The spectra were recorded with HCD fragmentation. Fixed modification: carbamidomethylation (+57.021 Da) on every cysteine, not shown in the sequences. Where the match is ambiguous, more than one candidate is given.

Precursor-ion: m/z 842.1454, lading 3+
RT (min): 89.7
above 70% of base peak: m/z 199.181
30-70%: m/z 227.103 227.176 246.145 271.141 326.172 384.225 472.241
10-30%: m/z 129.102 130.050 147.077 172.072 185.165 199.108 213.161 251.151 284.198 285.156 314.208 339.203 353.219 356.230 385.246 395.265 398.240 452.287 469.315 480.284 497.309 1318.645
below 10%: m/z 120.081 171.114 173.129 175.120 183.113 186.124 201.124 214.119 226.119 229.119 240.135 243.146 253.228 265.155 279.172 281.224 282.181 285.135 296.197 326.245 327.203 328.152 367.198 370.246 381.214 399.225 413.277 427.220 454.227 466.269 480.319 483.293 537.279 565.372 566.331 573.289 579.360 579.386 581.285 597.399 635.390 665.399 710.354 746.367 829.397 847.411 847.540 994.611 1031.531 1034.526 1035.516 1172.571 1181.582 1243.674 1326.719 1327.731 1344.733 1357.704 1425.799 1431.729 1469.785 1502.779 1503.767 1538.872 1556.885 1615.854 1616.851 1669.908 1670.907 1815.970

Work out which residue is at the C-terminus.
It is glutamine (Q).

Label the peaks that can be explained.
199.181 [a2]; 472.241 [y4]; 227.176 [b2]; 271.141 [internal-GNV]; 246.145 [y2]; 384.225 [internal-LGNV]; 326.172 [internal-PEV]; 147.077 [y1]; 285.156 [internal-LGN]; 480.284 [b5-NH3]; 398.240 [b4]; 314.208 [internal-LVT]; 497.309 [b5]; 284.198 [b3]; 130.050 [y1-NH3]; 1318.645 [y11]; 385.246 [internal-TVLA]; 469.315 [a5]; 296.197 [internal-LVT-H2O]; 413.277 [internal-VLVT]; 381.214 [b4-NH3]; 120.081 [immonium F]; 573.289 [y5]; 1431.729 [y12]; 1616.851 [y14 13C]; 1181.582 [y10]; 1502.779 [y13]; 1034.526 [y9]; 1815.970 [y16]; 454.227 [y4-H2O]; 1615.854 [y14]; 327.203 [internal-NVL]; 370.246 [a4]; 427.220 [internal-TPEV]; 328.152 [internal-TPE]; 229.119 [y2-NH3]

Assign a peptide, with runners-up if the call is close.
LLGNVLVTVLAIHFGKEFTPEVQ (confidence 0.99)

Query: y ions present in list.
y1, y2, y4, y5, y9, y10, y11, y12, y13, y14 and y16.

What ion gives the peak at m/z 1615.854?
What appears at m/z 1615.854 is y14, namely the last 14 residues (LAIHFGKEFTPEVQ), charge 1+.

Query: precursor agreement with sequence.
Expected m/z 842.1440; deviation +1.7 ppm.